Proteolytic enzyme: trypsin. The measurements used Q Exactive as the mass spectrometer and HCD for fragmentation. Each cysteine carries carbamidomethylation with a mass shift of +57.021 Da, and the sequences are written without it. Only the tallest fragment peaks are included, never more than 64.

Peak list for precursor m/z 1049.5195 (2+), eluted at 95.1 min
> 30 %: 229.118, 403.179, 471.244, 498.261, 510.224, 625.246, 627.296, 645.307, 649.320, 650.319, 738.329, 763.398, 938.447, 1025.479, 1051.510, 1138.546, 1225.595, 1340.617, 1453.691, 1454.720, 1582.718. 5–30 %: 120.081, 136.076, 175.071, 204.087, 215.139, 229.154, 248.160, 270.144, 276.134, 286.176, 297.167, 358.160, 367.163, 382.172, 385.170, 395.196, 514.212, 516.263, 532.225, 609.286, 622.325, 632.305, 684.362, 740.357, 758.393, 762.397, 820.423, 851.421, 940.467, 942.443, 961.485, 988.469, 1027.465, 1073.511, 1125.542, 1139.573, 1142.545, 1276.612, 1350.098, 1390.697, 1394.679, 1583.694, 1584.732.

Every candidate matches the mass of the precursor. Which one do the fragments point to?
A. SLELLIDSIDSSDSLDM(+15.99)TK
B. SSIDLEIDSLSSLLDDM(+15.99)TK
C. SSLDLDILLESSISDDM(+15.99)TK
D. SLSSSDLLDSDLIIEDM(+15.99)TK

Best fit: B
Matching b and y ions: 3 for A, 17 for B, 7 for C and 3 for D.

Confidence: 0.90
Identified fragments:
* 1025.479 = y9
* 1340.617 = y12
* 1453.691 = y13
* 938.447 = y8
* 645.307 = b6
* 1225.595 = y11
* 625.246 = y5
* 738.329 = y6
* 498.261 = b5-H2O
* 627.296 = b6-H2O
* 403.179 = b4
* 1138.546 = y10
* 229.118 = internal ID
* 471.244 = internal IDLE
* 510.224 = y4
* 385.170 = b4-H2O
* 758.393 = b7
* 270.144 = b3-H2O
* 851.421 = y7
* 516.263 = b5
* 358.160 = internal DLE
* 961.485 = y9-CH4SO
* 175.071 = b2
* 395.196 = y3
* 1142.545 = b11-H2O
* 248.160 = y2
* 942.443 = b9-H2O